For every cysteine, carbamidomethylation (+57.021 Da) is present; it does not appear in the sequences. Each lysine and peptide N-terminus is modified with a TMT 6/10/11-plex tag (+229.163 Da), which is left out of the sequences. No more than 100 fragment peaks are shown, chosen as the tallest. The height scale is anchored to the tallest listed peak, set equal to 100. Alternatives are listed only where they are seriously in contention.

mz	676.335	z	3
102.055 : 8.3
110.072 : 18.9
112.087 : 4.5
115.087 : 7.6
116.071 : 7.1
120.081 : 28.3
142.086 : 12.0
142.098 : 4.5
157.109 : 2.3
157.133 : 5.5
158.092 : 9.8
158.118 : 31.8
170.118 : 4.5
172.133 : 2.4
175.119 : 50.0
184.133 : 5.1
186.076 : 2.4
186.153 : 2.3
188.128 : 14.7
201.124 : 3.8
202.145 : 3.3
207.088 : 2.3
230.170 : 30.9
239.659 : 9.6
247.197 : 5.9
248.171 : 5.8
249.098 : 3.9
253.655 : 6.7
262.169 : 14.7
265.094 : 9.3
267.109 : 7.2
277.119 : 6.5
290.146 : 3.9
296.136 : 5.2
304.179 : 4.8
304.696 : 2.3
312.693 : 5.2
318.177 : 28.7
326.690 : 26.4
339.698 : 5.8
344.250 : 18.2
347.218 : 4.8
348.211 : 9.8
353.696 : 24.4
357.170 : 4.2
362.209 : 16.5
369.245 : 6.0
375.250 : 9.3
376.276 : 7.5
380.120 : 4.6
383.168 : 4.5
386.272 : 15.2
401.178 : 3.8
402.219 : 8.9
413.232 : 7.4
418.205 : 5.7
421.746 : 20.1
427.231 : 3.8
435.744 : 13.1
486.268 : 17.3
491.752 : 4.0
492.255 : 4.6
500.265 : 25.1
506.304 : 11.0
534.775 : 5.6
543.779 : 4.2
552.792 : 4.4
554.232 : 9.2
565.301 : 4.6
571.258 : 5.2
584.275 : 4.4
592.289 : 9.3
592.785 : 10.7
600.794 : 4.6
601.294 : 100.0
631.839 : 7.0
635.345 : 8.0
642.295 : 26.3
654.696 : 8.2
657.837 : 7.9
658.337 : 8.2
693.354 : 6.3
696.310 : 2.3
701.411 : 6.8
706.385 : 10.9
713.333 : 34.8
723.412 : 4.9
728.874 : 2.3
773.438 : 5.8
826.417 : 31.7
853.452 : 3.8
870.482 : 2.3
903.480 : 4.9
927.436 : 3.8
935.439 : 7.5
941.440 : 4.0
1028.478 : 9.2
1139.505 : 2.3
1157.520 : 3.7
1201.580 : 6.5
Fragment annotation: [(175.119, "y1 +R"), (290.146, "y2 +D"), (418.205, "y3 +Q"), (571.258, "y4 +H(+15.99)"), (642.295, "y5 +A"), (713.333, "y6 +A"), (357.170, "y6++"), (826.417, "y7 +L"), (941.440, "y8 +D"), (1028.478, "y9 +S"), (1157.520, "y10 +E"), (386.272, "b1 +R"), (262.169, "b2++ +H"), (326.690, "b3++ +E"), (723.412, "b4 +A"), (362.209, "b4++"), (870.482, "b5 +F"), (435.744, "b5++"), (500.265, "b6++ +E"), (543.779, "b7++ +S"), (1201.580, "b8 +D"), (601.294, "b8++"), (657.837, "b9++ +L"), (693.354, "b10++ +A"), (728.874, "b11++ +A"), (157.109, "y1-H2O"), (158.092, "y1-NH3"), (401.178, "y3-NH3"), (554.232, "y4-NH3"), (696.310, "y6-NH3"), (1139.505, "y10-H2O"), (506.304, "b2-NH3"), (253.655, "b2-NH3++"), (635.345, "b3-NH3"), (318.177, "b3-NH3++"), (706.385, "b4-NH3"), (353.696, "b4-NH3++"), (853.452, "b5-NH3"), (427.231, "b5-NH3++"), (491.752, "b6-NH3++"), (534.775, "b7-H2O++"), (592.289, "b8-H2O++"), (592.785, "b8-NH3++"), (249.098, "internal HE-H2O"), (267.109, "internal HE"), (277.119, "internal FE"), (296.136, "internal AAH(+15.99)"), (102.055, "imm(E)"), (110.072, "imm(H)"), (112.087, "imm(R-NH3)"), (120.081, "imm(F)"), (230.170, "whole tag"), (492.255, "b6-NH3++ M+1"), (658.337, "b9++ M+1")]
Possible identities:
  RHEAFESDLAAH(+15.99)QDR - 0.90
Modified residues: oxidation on H12
Formula: C82[13C]4H132N27[15N]O29
Matched intensity: 68%
Bonds covered: 14 of 14
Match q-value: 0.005
Stretches of unproven order: none

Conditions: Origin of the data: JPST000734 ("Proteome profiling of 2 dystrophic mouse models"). Species sampled: Mus musculus. Conditions of this sample: strain: C57BL/6 background; material: tibialis anterior muscle; health: mixed: healthy and Duchenne muscular dystrophy models; time: 16 weeks of age; multiplexed genotypes: wild type, mdx, mdx52 (3 mice each); fraction: IEF fraction 64. Digestion protease: trypsin. The instrument in this experiment was Q Exactive; ions were fragmented by HCD.